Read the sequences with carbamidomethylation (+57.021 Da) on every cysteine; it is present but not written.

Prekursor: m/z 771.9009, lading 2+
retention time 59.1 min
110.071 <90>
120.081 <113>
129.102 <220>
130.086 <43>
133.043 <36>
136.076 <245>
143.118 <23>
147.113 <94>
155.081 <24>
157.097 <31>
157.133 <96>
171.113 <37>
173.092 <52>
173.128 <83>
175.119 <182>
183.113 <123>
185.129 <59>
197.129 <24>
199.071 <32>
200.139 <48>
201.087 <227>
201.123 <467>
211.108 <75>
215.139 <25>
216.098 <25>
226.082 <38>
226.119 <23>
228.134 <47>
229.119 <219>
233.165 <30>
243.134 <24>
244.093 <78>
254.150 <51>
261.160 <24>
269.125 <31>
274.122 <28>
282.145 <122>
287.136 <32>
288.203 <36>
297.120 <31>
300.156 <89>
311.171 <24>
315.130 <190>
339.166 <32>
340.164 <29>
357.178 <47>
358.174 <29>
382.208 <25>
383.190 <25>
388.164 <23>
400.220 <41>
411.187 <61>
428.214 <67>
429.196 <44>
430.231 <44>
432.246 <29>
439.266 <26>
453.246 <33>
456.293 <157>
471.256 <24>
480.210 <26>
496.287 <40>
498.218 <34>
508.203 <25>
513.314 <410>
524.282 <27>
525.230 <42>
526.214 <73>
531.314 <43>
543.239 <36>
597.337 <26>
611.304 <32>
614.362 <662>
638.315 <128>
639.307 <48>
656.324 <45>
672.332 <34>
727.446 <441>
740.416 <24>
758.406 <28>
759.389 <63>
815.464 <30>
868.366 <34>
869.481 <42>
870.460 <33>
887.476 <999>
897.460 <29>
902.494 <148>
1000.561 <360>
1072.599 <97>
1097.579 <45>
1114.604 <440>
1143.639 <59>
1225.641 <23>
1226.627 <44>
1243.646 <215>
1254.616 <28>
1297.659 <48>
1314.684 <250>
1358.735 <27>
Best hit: EVAENLCITGPALR
Conf.: firm, 99%
Elemental formula: C65H111N19O22S
Matched intensity: 74%
Backbone bonds with an ion: 11 of 13
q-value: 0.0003
Observed mass: 1541.787 Da
Residues whose order the peaks leave open: E1-V2, P11-A12
What each peak is: 175.119 y1 +R, 288.203 y2 +L, 456.293 y4 +PA, 513.314 y5 +G, 614.362 y6 +T, 727.446 y7 +I, 887.476 y8 +C, 1000.561 y9 +L, 1114.604 y10 +N, 1243.646 y11 +E, 1314.684 y12 +A, 229.119 b2 +EV, 300.156 b3 +A, 429.196 b4 +E, 543.239 b5 +N, 656.324 b6 +L, 439.266 y4-NH3, 496.287 y5-NH3, 597.337 y6-NH3, 1097.579 y10-NH3, 1225.641 y11-H2O, 1226.627 y11-NH3, 1297.659 y12-NH3, 211.108 b2-H2O, 282.145 b3-H2O, 411.187 b4-H2O, 525.230 b5-H2O, 526.214 b5-NH3, 638.315 b6-H2O, 201.123 a2, 143.118 int VA-CO, 155.081 int GP, 157.133 int AL-CO, 171.113 int VA, 173.092 int AE-CO, 185.129 int AL, 197.129 int IT-H2O, 200.139 int NL-CO, 201.087 int AE, 215.139 int IT, 216.098 int EN-CO, 226.082 int EN-H2O, 226.119 int GPA, 228.134 int NL, 244.093 int EN, 274.122 int LC, 297.120 int AEN-H2O, 315.130 int AEN, 339.166 int ENL-H2O, 357.178 int ENL, 388.164 int NLC, 428.214 int AENL, 133.043 immonium C(cam)

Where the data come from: The proteins had been digested by trypsin. The mass spectrometer used was Orbitrap Exploris 480, with HCD as the fragmentation method.